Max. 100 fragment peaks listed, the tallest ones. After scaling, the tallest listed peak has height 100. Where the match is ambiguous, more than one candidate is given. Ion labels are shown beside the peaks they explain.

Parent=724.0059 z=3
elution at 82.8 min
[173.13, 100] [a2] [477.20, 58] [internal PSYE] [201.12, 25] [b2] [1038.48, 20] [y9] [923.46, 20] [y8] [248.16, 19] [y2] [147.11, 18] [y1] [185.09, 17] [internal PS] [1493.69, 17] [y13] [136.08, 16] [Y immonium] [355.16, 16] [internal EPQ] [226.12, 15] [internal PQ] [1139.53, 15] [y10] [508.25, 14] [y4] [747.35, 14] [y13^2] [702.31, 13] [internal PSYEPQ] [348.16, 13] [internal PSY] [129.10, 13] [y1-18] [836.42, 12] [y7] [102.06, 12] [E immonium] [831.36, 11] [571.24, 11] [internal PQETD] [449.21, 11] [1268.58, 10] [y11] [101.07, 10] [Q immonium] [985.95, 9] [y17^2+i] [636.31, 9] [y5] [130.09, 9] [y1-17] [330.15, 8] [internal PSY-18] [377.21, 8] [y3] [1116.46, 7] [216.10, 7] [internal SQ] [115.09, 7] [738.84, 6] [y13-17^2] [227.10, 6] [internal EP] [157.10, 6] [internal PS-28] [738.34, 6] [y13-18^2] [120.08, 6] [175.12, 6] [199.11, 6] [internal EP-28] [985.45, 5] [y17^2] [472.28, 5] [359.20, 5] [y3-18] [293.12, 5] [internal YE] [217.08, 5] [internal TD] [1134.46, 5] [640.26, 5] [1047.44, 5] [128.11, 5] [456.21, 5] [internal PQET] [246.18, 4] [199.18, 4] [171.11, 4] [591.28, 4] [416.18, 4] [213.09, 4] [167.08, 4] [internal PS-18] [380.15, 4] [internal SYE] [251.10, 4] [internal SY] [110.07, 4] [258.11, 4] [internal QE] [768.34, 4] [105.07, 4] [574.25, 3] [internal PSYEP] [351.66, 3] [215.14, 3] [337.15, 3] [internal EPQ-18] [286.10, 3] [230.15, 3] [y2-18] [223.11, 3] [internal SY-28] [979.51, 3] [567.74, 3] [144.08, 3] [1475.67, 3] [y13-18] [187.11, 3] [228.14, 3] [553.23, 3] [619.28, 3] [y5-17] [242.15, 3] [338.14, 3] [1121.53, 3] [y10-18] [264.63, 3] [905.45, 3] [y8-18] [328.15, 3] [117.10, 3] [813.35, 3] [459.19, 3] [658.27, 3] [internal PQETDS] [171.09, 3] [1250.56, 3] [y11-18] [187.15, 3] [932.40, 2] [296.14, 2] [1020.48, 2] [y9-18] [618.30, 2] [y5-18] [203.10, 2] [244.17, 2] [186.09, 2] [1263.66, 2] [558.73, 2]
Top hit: SIPSYEPQETDSLSQMETK
Assignment confidence: 99%
Other candidates: none in contention
Formula: C91H144N22O37S
Monoisotopic mass: 2168.9783 Da
Precursor mass error: +8.1 ppm
Share of listed intensity explained: 79%
Protein's organism: Homo sapiens
Measured neutral mass: 2168.996 Da
Residues the ladder does not order: S1-I2, P3-E6, P7-Q8, L13-S14

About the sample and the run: Species of origin: Homo sapiens. Sample details: material: saliva; clinical group: healthy; fraction: 2. These are HCD spectra.